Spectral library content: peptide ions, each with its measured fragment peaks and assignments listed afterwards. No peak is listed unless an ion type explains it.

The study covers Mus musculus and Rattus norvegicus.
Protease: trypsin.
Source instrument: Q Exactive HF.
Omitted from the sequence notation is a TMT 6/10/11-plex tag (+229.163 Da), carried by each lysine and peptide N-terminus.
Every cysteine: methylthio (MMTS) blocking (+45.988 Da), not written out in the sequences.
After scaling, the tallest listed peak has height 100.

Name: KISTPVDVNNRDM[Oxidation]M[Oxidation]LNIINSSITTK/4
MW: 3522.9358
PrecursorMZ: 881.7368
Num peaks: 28
202.081 4 NS internal
230.169 81 tag ion
376.272 39 y1
394.272 17 b3++
444.797 19 b4++
477.320 39 y2
578.368 100 y3
587.426 18 b1
600.011 6 b12+++
600.370 31 b7++
649.905 7 b8++
691.453 29 y4
773.741 23 b16+++
774.071 37 b16+++ isotope
778.482 28 y5
811.434 22 b17+++
849.130 9 b18+++
865.514 23 y6
865.740 12 precursor-CH4SO++++
865.992 9 precursor-CH4SO++++ isotope
866.241 16 precursor-CH4SO++++ 2nd isotope
866.494 23 precursor-CH4SO++++ 3rd isotope
877.483 26 precursor-NH3++++
877.731 7 precursor-NH3++++ isotope
887.144 23 b19+++
979.557 52 y7
1160.111 23 b16++
1273.188 7 b18++
How sure: firm, 99%